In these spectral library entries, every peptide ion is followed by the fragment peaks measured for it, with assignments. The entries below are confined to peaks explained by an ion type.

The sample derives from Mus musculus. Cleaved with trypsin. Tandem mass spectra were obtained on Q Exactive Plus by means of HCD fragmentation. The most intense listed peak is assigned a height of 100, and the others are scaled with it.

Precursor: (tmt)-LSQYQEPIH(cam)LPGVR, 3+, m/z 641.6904
101.0711 23 immonium Q
102.0551 14 immonium E
110.0713 16 immonium H
136.0753 100 immonium Y
155.0810 13 internal-PG
158.0918 13 y1-NH3
175.1184 57 y1
216.0974 9 internal-SQ
230.1694 88 whole tag
292.1282 9 internal-QY
308.1707 13 internal-IH(cam)
315.2583 16 a1
343.2531 32 b1
368.2144 28 y6++
405.2229 24 internal-PIH(cam)
411.2332 10 y4-NH3
424.7571 17 y7++
428.2602 40 y4
430.2844 25 b2
473.2836 52 y8++
518.3070 9 internal-PIH(cam)L
528.7996 8 y9-H2O++
530.3486 12 a3
540.3326 8 b3-H2O
541.3444 15 y5
558.3431 78 b3
636.0187 10 p-NH3+++
691.8652 17 b9++
693.4129 11 a4
721.4057 34 b4
735.4228 23 y6
848.5084 9 y7
849.4563 19 b5
945.5587 52 y8
978.5054 20 b6
1074.6034 10 y9
Probability: 90%

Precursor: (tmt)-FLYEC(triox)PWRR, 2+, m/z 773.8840
112.0870 7 immonium R-NH3
120.0806 13 immonium F
136.0754 9 immonium Y
157.1082 5 y1-H2O
158.0919 7 y1-NH3
159.0911 4 immonium W
175.1184 65 y1
230.1694 100 whole tag
256.1425 6 internal-PW-CO
284.1373 7 internal-PW
314.1923 27 y2-NH3
331.2184 4 y2
349.2426 23 a1
377.2373 63 b1
440.2395 17 internal-PWR
462.3262 11 a2
490.3210 45 b2
500.2710 8 y3-NH3
597.3236 83 y4-NH3
614.3499 9 y4
625.3895 6 a3
653.3849 21 b3
748.3148 5 y5-NH3
754.4326 8 a4
765.3426 17 y5
782.4254 46 b4
1057.4470 6 y7
1170.5215 5 y8
Probability: 90%

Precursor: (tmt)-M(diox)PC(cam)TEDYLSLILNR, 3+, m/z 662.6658
102.0551 6 immonium E
136.0753 100 immonium Y
158.0919 5 y1-NH3
173.1279 10 internal-LS-CO
175.1184 25 y1
199.1798 7 internal-LI-CO
201.1227 13 internal-LS
213.0863 3 internal-TE-H2O
227.0653 5 internal-ED-H2O
227.1747 5 internal-LI
228.1337 4 internal-LN
230.1693 14 whole tag
231.0966 4 internal-TE
245.0760 4 internal-ED
251.1016 10 internal-DY-CO
258.0895 3 internal-PC(cam)
272.1342 14 y2-NH3
279.0963 4 internal-DY
289.1608 12 y2
296.1958 5 internal-LSL-H2O
314.2063 9 internal-LSL
346.1232 6 internal-TED
365.2041 6 a1
385.2181 8 y3-NH3
393.1990 48 b1
402.2445 21 y3
490.2518 3 b2
498.3019 3 y4-NH3
515.3284 29 y4
603.2060 6 internal-PC(cam)TED
622.2875 5 a3
628.4117 17 y5
650.2811 16 b3
715.4432 57 y6
723.3325 4 a4
733.3168 4 b4-H2O
751.3283 12 b4
828.5266 15 y7
880.3702 9 b5
991.5887 4 y8
995.3968 64 b6
1106.6157 5 y9
1130.4659 3 a7
1158.4596 12 b7
1340.5625 3 b9-H2O
Probability: 90%

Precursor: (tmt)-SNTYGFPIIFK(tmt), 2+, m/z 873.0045
120.0809 13 immonium F
136.0755 8 immonium Y
183.1491 9 internal-PI-CO
211.1437 14 internal-PI
230.1700 100 whole tag
289.2068 7 a1
317.2016 17 b1
324.2276 5 internal-PII
376.2752 47 y1
403.2499 5 a2
431.2448 16 b2
504.2974 15 a3
523.3438 41 y2
532.2925 26 b3
636.4278 25 y3
667.3607 13 a4
695.3549 21 b4
752.3763 42 b5
846.5631 41 y5
863.9995 4 p-H2O++
864.4957 9 p-NH3++
899.4443 39 b6
993.6285 6 y6
1050.6509 9 y7
1081.5837 5 a8
1109.5839 10 b8
1222.6624 4 b9
1223.6667 5 b9 isotope
Probability: 99%